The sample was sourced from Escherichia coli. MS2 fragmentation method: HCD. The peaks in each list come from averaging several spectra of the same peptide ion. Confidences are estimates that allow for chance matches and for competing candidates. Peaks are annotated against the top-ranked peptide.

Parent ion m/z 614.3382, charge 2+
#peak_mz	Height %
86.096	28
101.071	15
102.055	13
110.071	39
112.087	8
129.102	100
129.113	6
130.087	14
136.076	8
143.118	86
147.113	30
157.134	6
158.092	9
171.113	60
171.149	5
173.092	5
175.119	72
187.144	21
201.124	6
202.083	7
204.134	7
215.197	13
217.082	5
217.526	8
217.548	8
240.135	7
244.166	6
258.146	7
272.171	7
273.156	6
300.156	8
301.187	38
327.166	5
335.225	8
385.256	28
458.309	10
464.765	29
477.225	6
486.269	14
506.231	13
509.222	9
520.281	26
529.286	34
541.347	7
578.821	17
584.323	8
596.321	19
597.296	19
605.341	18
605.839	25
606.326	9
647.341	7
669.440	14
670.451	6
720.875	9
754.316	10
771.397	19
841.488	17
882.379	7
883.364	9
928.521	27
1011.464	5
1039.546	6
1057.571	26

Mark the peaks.
86.096 (imm L/I) | 102.055 (imm E) | 112.087 (imm R-NH3) | 129.113 (imm R) | 143.118 (a2+) | 158.092 (y1-NH3+) | 171.113 (b2+) | 175.119 (y1+) | 217.082 (internal ES) | 300.156 (b3+) | 335.225 (y5++) | 385.256 (y3+) | 464.765 (y8++) | 520.281 (y9-H2O++) | 529.286 (y9++) | 541.347 (y4+) | 578.821 (y10++) | 669.440 (y5+) | 670.451 (y5+ isotope) | 841.488 (y7+) | 928.521 (y8+) | 1039.546 (y9-H2O+) | 1057.571 (y9+)

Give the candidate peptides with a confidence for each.
AVESGDKK[Formyl]PLR (90%); alternatively AVESGDK[Formyl]KPLR (5%)
Localization is not certain.

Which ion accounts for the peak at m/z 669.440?
mz=669.440; ion=y5+; description=the last 5 residues (KKPLR), charge 1+

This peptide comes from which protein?
Small ribosomal subunit protein uS19 (rpsS, P0A7U3), residues 22 to 32.

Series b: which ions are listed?
b2 and b3.